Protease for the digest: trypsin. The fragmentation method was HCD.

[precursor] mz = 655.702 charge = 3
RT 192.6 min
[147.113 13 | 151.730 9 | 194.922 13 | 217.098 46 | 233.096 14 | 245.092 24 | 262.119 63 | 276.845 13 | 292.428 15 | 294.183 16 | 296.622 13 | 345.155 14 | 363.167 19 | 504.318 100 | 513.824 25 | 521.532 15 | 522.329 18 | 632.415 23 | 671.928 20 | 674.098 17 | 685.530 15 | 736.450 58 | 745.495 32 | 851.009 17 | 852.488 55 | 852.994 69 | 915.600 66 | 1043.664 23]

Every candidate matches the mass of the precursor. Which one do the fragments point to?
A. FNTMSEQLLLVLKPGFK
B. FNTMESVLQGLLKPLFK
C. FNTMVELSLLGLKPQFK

Choice B, FNTMESVLQGLLKPLFK. Matching b and y ions: 6 for A, 13 for B and 8 for C.

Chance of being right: 0.99
Fragment ions: y4 at 504.318, y15²⁺ iso1 at 852.994, y8 at 915.600, b2 at 262.119, y13²⁺ at 736.450, y15²⁺ at 852.488, y6 at 745.495, y9-NH3²⁺ at 513.824, b2-NH3 at 245.092, y5 at 632.415, y9 at 1043.664, y12²⁺ at 671.928, b3 at 363.167, y9²⁺ at 522.329, y2 at 294.183, b3-H2O at 345.155, internal-TM at 233.096, y1 at 147.113